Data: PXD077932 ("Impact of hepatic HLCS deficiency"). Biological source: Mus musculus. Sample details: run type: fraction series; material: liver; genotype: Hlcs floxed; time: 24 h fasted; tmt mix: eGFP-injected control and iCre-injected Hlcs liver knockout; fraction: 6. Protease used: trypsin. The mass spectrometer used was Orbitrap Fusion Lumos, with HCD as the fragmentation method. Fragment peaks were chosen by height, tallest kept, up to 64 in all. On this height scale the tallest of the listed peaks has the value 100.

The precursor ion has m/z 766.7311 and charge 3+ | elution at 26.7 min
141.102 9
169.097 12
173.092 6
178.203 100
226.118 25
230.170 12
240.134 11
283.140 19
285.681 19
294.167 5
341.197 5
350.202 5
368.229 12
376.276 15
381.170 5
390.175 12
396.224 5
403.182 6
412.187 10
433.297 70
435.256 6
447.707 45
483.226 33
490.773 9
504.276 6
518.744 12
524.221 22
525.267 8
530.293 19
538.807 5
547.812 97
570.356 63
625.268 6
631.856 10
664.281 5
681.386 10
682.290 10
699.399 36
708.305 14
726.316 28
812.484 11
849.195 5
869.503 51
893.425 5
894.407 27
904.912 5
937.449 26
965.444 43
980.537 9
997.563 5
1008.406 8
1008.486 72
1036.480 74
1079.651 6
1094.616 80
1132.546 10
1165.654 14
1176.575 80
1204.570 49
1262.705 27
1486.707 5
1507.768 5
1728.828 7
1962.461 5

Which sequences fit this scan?
HRDDTTPAAAPAPQGLEHGK[+229.1629] 99%

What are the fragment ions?
547.812	y8 2+
1176.575	a12
1094.616	y8
1036.480	b10
1008.486	a10
433.297	y2
570.356	y3
869.503	y6
1204.570	b12
447.707	b8 2+
965.444	b9
699.399	y4
483.226	b9 2+
726.316	b6
1262.705	y10
894.407	b8
937.449	a9
226.118	int(PQ)
524.221	b4
283.140	int(PQG)
285.681	y3 2+
376.276	y1
708.305	b6-H2O
1165.654	y9
230.170	intact tag
169.097	int(PA)
518.744	b10 2+
240.134	int(PAA)
812.484	y5
412.187	b7 2+
631.856	y10 2+
681.386	y4-H2O
980.537	y7-NH3
490.773	y7-NH3 2+
141.102	int(PA-CO)
525.267	int(PQGLE)
1728.828	b17
435.256	y6 2+
625.268	b5
403.182	b7-H2O 2+
997.563	y7
1486.707	b15
396.224	int(PQGL)
538.807	y8-H2O 2+
341.197	y4-H2O 2+
350.202	y4 2+
294.167	b2

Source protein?
FAD-linked sulfhydryl oxidase ALR (Gfer, P56213), residues 42 to 61.

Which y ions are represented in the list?
y1, y2, y3, y4, y5, y6, y7, y8, y9 and y10.